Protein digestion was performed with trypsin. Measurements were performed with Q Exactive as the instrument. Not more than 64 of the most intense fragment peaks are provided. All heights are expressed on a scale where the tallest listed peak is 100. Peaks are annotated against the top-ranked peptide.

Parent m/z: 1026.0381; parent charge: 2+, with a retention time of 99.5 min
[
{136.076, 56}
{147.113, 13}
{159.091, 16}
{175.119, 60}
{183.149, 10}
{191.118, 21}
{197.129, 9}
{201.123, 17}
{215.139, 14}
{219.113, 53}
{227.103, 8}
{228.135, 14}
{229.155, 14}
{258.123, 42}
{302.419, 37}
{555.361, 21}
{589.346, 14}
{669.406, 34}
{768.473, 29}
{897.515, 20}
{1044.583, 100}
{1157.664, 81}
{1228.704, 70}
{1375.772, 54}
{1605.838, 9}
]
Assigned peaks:
m/z 175.119: y1 +R
m/z 555.361: y5
m/z 669.406: y6 +N
m/z 768.473: y7 +V
m/z 897.515: y8 +E
m/z 1044.583: y9 +F
m/z 1157.664: y10 +L
m/z 1228.704: y11 +A
m/z 1375.772: y12 +F
m/z 219.113: b2 +AF
m/z 191.118: a2
Interpretation: AFVENDFALFEVNPLAVR
Probability: 99%
PTMs: none; Calculated mass: 2050.0524 Da; Intensity explained: 66%; Bonds covered: 10 of 17; Precursor neutral mass: 2050.062 Da